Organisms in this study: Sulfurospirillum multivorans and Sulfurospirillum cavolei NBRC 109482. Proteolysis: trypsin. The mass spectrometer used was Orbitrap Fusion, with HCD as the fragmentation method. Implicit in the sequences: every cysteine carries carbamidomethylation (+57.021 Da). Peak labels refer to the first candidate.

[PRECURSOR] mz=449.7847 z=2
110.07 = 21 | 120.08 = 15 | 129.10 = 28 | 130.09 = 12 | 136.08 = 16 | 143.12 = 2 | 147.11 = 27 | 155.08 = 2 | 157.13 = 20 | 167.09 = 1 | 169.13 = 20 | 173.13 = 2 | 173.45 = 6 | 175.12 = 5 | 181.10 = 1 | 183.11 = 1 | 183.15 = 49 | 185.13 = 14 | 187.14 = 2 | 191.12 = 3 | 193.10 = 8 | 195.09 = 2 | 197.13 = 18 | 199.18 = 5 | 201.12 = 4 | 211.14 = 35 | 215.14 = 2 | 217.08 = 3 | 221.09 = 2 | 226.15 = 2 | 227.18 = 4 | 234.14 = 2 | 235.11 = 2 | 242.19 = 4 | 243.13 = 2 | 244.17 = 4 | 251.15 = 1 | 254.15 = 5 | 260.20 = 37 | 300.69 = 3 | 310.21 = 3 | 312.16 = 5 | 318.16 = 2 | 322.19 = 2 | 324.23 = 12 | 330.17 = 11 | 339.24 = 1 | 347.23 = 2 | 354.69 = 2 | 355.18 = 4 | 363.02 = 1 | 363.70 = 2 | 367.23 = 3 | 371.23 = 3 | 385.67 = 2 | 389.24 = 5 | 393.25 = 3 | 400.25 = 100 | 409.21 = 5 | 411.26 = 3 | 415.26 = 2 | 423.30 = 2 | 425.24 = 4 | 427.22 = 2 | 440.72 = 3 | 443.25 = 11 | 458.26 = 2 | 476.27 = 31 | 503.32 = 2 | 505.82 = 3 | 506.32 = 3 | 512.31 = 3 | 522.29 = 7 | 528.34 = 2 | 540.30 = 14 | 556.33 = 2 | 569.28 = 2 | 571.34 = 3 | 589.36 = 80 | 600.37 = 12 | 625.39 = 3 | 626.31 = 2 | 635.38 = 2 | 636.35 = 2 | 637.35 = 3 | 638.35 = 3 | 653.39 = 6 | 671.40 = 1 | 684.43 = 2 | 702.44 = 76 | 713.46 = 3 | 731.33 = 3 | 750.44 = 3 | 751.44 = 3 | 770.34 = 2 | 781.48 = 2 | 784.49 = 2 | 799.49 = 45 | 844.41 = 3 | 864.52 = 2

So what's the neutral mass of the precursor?
M = (m/z − 1.00728) × 2 = 897.555 Da.

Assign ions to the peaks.
147.11 -> y1, 260.20 -> y2, 389.24 -> y3, 476.27 -> y4, 589.36 -> y5, 702.44 -> y6, 799.49 -> y7, 400.25 -> y7++, 197.13 -> b2, 310.21 -> b3, 423.30 -> b4, 129.10 -> y1-H2O, 130.09 -> y1-NH3, 242.19 -> y2-H2O, 371.23 -> y3-H2O, 458.26 -> y4-H2O, 571.34 -> y5-H2O, 684.43 -> y6-H2O, 781.48 -> y7-H2O, 169.13 -> a2, 173.13 -> int(LS-CO), 183.11 -> int(LS-H2O), 183.15 -> int(PL-CO), 199.18 -> int(LL-CO), 201.12 -> int(LS), 211.14 -> int(PL), 215.14 -> int(EL-CO), 217.08 -> int(SE), 227.18 -> int(LL), 243.13 -> int(EL), 312.16 -> int(LSE-H2O), 324.23 -> int(PLL), 330.17 -> int(LSE), 411.26 -> int(PLLS), 443.25 -> int(LLSE), 540.30 -> int(PLLSE), 653.39 -> int(PLLSEL)

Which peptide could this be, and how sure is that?
VPLLSELK [99%]

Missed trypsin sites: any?
Zero missed sites.

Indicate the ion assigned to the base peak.
mz=400.25; ion=y7++; description=the last 7 residues (PLLSELK), charge 2+